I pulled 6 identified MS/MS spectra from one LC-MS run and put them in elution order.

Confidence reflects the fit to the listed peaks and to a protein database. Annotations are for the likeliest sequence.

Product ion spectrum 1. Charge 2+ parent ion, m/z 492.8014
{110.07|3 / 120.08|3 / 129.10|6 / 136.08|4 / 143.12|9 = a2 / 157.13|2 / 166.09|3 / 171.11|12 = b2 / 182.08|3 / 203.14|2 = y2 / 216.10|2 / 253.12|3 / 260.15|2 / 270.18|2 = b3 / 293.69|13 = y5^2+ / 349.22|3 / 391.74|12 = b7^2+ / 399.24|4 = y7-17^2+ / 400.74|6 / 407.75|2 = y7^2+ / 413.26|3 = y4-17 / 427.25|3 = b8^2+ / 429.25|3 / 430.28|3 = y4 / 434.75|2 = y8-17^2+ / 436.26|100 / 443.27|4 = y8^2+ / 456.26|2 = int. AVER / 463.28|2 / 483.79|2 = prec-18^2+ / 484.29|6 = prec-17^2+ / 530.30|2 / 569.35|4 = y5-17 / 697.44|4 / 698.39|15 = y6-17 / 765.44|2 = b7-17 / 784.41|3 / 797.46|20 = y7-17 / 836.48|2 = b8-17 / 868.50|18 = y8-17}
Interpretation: VAVERARAL
Reliability: 0.99
Alternatives: none found
Bond coverage: 7 of 8
Residues the ladder does not order: A6-R7

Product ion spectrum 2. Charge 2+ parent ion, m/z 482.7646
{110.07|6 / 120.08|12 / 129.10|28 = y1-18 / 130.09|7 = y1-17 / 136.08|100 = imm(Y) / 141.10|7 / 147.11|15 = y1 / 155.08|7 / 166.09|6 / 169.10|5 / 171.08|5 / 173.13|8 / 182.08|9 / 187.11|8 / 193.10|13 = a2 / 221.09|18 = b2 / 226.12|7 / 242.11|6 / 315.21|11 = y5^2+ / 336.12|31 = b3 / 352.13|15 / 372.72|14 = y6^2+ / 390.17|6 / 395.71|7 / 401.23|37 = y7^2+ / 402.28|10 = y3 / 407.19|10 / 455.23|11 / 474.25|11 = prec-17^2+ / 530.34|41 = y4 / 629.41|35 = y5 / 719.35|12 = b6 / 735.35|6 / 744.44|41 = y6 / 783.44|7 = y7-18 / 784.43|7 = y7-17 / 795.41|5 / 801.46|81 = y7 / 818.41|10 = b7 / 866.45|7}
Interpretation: YGDVQRVK
Reliability: 0.99
Alternatives: none found
Bond coverage: 7 of 7
Residues the ladder does not order: none

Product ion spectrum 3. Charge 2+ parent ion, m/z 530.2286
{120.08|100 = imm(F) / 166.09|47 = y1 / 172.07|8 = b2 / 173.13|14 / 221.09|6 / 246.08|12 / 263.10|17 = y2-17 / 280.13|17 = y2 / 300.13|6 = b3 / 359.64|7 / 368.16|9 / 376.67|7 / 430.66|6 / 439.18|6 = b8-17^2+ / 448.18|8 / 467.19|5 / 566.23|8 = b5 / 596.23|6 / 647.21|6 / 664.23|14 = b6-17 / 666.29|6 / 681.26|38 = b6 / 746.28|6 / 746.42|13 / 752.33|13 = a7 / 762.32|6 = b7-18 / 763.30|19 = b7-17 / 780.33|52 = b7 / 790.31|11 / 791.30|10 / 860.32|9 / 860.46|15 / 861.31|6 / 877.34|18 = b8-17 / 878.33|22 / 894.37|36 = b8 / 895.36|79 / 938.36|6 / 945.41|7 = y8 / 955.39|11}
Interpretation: NGQEHDVNF
Reliability: 0.99
Alternatives: none found
Bond coverage: 7 of 8
Residues the ladder does not order: E4-H5

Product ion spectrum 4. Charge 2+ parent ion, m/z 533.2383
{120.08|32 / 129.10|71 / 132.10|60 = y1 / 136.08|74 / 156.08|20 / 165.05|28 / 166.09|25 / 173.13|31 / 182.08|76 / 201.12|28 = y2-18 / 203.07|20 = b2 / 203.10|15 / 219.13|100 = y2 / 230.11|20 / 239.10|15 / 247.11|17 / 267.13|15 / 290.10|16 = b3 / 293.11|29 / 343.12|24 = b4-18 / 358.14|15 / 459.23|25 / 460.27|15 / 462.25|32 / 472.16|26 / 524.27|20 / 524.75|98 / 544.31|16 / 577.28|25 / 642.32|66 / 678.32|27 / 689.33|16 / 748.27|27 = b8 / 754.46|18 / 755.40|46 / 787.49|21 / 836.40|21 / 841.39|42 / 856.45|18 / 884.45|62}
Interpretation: SDSAQGSDVSL
Reliability: 0.99
Alternatives: none found
Bond coverage: 5 of 10
Residues the ladder does not order: S1-D2, A4-D8

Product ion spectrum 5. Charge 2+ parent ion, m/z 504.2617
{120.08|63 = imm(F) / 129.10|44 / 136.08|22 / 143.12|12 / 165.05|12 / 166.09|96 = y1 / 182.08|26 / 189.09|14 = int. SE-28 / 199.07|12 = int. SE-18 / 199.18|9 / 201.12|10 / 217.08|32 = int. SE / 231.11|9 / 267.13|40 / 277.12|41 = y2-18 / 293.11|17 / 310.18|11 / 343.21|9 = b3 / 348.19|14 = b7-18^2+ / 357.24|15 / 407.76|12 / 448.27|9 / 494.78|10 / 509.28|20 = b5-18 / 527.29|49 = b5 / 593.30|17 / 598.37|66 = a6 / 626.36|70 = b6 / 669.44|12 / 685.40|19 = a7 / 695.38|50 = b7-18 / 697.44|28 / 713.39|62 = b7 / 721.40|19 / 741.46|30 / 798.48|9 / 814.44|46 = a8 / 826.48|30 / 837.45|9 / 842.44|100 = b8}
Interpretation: RVSPSVSEF
Reliability: 0.99
Alternatives: none found
Bond coverage: 5 of 8
Residues the ladder does not order: R1-S3, P4-S5

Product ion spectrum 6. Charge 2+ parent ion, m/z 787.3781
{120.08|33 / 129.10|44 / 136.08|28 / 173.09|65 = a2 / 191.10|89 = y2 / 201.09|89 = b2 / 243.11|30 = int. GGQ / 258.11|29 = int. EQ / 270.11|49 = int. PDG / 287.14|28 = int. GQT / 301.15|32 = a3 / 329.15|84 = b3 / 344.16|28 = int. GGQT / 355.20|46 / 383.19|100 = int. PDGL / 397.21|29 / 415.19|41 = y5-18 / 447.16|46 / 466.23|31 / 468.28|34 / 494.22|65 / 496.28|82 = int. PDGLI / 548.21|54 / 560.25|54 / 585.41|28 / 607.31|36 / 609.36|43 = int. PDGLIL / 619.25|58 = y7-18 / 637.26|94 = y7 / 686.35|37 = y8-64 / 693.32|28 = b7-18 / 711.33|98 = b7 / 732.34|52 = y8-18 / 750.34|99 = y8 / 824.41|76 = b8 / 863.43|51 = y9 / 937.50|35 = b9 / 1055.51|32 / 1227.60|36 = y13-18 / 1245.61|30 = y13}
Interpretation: AEQPDGLILGM[+15.9949]GGQTA
Reliability: 0.90
Alternatives: none found
Bond coverage: 6 of 15
Residues the ladder does not order: A1-E2, P4-L7, G10-Q14, T15-A16

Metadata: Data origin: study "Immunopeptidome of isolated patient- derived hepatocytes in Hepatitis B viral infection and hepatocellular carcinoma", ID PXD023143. The sample was obtained from Homo sapiens. Recorded for this sample: extract: HLA-I bound peptides (immunoprecipitation). Measurement was carried out with no protease digestion. These are HCD spectra acquired on Orbitrap Fusion Lumos.